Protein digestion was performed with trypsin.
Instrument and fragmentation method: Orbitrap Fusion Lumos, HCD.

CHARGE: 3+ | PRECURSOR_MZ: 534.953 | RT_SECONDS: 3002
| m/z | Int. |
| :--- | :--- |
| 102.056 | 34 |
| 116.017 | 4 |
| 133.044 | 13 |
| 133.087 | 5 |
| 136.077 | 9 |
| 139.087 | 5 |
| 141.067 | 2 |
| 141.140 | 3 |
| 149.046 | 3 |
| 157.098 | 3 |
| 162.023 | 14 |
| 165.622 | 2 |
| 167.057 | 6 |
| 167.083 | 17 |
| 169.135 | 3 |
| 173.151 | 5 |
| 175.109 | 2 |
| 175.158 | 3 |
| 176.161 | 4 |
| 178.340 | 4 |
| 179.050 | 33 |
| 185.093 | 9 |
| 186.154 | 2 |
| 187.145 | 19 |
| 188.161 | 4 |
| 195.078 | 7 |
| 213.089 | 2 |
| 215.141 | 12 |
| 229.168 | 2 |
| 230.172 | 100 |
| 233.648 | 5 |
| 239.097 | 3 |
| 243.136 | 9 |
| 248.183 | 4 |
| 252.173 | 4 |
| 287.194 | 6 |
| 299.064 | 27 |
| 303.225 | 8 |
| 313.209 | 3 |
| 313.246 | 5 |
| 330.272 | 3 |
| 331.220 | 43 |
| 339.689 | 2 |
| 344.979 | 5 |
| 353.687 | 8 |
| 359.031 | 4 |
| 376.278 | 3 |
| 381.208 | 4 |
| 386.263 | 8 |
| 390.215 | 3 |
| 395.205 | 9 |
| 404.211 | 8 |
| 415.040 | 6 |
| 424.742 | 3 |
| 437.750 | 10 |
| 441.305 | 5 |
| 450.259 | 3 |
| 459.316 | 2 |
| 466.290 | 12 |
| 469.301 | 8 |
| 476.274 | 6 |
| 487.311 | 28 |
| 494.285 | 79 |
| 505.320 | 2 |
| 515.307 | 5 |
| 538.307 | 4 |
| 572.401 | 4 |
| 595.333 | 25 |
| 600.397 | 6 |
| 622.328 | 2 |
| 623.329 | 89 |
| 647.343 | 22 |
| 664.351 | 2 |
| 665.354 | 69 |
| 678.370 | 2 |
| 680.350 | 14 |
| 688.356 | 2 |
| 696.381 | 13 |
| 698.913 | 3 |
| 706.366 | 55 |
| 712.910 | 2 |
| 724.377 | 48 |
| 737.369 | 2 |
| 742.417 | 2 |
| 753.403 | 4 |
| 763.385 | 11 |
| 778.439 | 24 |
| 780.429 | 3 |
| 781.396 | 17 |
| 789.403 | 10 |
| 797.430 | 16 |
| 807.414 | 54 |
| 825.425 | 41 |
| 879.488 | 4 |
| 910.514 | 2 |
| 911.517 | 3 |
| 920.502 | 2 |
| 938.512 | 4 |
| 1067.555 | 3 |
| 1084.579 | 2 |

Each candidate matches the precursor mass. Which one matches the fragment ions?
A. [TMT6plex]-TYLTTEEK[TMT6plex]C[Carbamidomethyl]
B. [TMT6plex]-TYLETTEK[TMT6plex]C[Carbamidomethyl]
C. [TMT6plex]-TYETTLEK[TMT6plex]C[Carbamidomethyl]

Chosen: C ([TMT6plex]-TYETTLEK[TMT6plex]C[Carbamidomethyl]). Matching b and y ions: 7 for A, 7 for B and 12 for C.

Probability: 0.99
Fragment matches:
| m/z | ion |
|---|---|
| 230.172 | intact tag |
| 623.329 | b3+ |
| 494.285 | b2+ |
| 665.354 | y3+ |
| 706.366 | b4-H2O+ |
| 807.414 | b5-H2O+ |
| 724.377 | b4+ |
| 331.220 | b1+ |
| 825.425 | b5+ |
| 102.056 | imm(E) |
| 179.050 | y1+ |
| 487.311 | internal EK[TMT6plex] |
| 595.333 | a3+ |
| 778.439 | y4+ |
| 647.343 | y3-H2O+ |
| 187.145 | internal TL-CO |
| 797.430 | a5+ |
| 696.381 | a4+ |
| 133.044 | imm(C(cam)) |
| 215.141 | internal TL |
| 466.290 | a2+ |
| 136.077 | imm(Y) |
| 243.136 | internal LE |
| 469.301 | internal EK[TMT6plex]-H2O |
| 303.225 | a1+ |
| 600.397 | internal LEK[TMT6plex] |
| 476.274 | b2-H2O+ |
| 938.512 | b6+ |
| 381.208 | y4-NH3++ |
| 879.488 | y5+ |
| 1067.555 | b7+ |
| 920.502 | b6-H2O+ |
| 459.316 | internal EK[TMT6plex]-CO |
| 910.514 | a6+ |
| 712.910 | b8++ |